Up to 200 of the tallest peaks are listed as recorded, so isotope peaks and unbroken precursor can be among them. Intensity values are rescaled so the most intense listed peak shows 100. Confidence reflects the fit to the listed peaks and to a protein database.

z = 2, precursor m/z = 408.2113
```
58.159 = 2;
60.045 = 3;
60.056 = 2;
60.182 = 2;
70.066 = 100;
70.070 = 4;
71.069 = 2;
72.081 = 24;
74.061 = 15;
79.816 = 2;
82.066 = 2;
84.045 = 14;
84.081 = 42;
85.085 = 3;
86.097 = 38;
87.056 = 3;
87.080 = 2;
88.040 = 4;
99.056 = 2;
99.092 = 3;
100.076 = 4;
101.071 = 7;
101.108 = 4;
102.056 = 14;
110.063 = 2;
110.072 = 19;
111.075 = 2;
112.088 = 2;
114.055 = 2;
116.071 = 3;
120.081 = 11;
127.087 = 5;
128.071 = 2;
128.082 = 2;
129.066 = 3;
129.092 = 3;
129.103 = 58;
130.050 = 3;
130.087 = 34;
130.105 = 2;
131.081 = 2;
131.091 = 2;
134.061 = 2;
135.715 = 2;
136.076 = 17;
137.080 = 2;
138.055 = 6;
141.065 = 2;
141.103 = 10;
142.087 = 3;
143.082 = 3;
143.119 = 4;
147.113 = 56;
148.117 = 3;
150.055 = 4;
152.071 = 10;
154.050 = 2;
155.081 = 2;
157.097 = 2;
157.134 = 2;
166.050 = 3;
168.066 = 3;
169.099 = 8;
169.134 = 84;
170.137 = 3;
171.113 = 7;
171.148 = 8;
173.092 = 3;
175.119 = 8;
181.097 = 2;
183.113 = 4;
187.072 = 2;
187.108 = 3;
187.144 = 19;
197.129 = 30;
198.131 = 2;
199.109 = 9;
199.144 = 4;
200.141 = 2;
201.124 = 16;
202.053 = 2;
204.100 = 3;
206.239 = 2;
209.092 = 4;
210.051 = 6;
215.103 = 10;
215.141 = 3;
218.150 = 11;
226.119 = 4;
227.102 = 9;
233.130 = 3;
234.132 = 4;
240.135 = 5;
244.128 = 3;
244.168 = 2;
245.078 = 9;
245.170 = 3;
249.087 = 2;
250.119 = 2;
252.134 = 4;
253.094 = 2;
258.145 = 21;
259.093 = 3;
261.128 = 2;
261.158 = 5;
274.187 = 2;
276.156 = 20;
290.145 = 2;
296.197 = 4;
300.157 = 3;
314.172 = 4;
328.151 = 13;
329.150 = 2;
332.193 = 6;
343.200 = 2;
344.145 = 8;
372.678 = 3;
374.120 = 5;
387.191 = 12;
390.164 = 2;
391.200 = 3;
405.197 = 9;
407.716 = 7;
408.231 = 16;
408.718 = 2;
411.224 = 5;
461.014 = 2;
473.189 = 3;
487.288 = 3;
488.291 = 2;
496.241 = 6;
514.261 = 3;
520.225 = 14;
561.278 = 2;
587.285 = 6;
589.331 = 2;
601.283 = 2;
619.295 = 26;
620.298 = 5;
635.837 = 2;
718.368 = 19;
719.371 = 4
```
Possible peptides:
  PVVDEEK	99%
Modified residues: none | Chemical formula: C35H58N8O14 | Calculated mass: 814.4072 Da | Precursor error: +1.0 ppm | Share of listed intensity explained: 59% | Source protein: HMG box domain-containing protein (swsn-3, Q9BL39) | Location: 230-236 | Stretches of unproven order: none
Ion assignments:
| m/z | ion |
|---|---|
| 70.066 | imm P |
| 71.069 | imm P iso1 |
| 72.081 | imm V |
| 84.045 | imm E-H2O |
| 84.081 | imm K-NH3 |
| 85.085 | imm K-NH3 iso1 |
| 88.040 | imm D |
| 101.108 | imm K |
| 102.056 | imm E |
| 129.103 | y1-H2O+ |
| 130.087 | y1-NH3+ |
| 130.105 | y1-H2O+ iso1 |
| 131.091 | y1-NH3+ iso1 |
| 147.113 | y1+ |
| 148.117 | y1+ iso1 |
| 169.134 | a2+ |
| 170.137 | a2+ iso1 |
| 171.148 | internal VV-CO |
| 187.108 | internal VD-CO |
| 197.129 | b2+ |
| 198.131 | b2+ iso1 |
| 199.144 | internal VV |
| 215.103 | internal VD |
| 245.078 | internal DE |
| 258.145 | y2-H2O+ |
| 259.093 | internal EE |
| 276.156 | y2+ |
| 296.197 | b3+ |
| 314.172 | internal VVD |
| 344.145 | internal VDE |
| 374.120 | internal DEE |
| 387.191 | y3-H2O+ |
| 405.197 | y3+ |
| 411.224 | b4+ |
| 473.189 | internal VDEE |
| 520.225 | y4+ |
| 601.283 | y5-H2O+ |
| 619.295 | y5+ |
| 620.298 | y5+ iso1 |
| 718.368 | y6+ |
| 719.371 | y6+ iso1 |

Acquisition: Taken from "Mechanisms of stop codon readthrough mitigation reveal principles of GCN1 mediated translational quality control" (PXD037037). Species in the dataset: Caenorhabditis elegans and Homo sapiens. Proteins were proteolysed with trypsin. Acquired on Q Exactive HF with HCD.